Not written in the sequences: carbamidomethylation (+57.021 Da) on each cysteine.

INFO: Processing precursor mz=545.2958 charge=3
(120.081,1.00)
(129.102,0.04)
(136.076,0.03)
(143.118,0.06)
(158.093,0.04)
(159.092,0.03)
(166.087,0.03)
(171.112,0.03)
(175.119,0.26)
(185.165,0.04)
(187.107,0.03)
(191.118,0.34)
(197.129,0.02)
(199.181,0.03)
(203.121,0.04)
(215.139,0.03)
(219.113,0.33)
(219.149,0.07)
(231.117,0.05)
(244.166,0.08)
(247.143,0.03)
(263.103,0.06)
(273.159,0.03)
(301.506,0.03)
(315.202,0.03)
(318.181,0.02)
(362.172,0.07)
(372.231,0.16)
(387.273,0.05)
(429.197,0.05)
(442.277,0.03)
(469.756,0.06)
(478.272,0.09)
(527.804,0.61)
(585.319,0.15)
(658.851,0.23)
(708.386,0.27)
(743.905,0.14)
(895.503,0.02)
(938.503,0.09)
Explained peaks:
imm F	120.081
int. AV-CO	143.118
y1-NH3	158.093
int. AV	171.112
y1	175.119
a2	191.118
int. VP	197.129
b2	219.113
int. VF-CO	219.149
int. VF	247.143
int. FD	263.103
b3	318.181
int. VFD	362.172
y6^2	372.231
y3	387.273
y8-NH3^2	469.756
y8^2	478.272
y9^2	527.804
y10^2	585.319
y11^2	658.851
y12^2	708.386
y13^2	743.905
y8-NH3	938.503
Leading candidate: FAVFDVPDRAELVR
How sure: near certain
Chemical formula: C75H116N20O21
Calculated monoisotopic mass: 1632.8624 Da
Mass error: +1.9 ppm
Explained intensity: 87%
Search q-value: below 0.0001

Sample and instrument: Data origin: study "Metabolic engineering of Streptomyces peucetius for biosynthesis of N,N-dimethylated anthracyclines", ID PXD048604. Sample source (organism): Streptomyces peucetius subsp. caesius. Proteins were digested with trypsin. The measurements used Q Exactive HF as the mass spectrometer and HCD for fragmentation.